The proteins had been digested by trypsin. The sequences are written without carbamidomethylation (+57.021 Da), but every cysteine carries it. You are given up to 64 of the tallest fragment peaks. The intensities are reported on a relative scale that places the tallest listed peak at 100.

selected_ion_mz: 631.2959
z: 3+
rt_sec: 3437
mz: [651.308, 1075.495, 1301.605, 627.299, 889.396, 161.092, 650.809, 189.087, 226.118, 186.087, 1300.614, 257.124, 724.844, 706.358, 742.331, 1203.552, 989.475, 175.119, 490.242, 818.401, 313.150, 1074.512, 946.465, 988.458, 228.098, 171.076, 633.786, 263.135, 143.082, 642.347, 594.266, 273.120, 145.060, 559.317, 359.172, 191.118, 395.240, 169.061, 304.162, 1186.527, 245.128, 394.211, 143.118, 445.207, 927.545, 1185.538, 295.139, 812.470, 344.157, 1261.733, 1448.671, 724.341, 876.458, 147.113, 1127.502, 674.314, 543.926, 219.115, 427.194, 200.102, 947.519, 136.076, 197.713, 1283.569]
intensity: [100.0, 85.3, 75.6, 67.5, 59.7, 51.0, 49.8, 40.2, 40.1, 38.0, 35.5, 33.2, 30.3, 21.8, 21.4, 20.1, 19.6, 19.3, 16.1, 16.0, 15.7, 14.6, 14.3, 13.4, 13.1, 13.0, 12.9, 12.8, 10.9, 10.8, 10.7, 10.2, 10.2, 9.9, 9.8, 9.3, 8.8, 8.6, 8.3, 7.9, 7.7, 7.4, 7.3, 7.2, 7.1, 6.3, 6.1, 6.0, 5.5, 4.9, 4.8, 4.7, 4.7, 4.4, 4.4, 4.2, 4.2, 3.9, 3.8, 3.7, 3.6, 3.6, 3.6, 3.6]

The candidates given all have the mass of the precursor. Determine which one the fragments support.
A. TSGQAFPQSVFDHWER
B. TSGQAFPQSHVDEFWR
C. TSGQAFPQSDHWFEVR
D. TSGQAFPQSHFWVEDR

TSGQAFPQSVFDHWER, listed as A.

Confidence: firm, 99%
What each peak is:
- 175.119: y1
- 304.162: y2
- 490.242: y3
- 627.299: y4
- 742.331: y5
- 889.396: y6
- 988.458: y7
- 1075.495: y8
- 1203.552: y9
- 1300.614: y10
- 650.809: y10(2+)
- 724.341: y11(2+)
- 189.087: b2
- 445.207: b5
- 1185.538: y9-H2O
- 1186.527: y9-NH3
- 1283.569: y10-NH3
- 171.076: b2-H2O
- 228.098: b3-H2O
- 427.194: b5-H2O
- 161.092: a2
- 145.060: int(SG)
- 186.087: int(GQ)
- 191.118: int(AF-CO)
- 200.102: int(QA)
- 219.115: int(AF)
- 226.118: int(PQ)
- 245.128: int(FP)
- 257.124: int(GQA)
- 273.120: int(SGQ)
- 295.139: int(PQS-H2O)
- 313.150: int(PQS)
- 344.157: int(SGQA)
- 674.314: int(PQSVFD)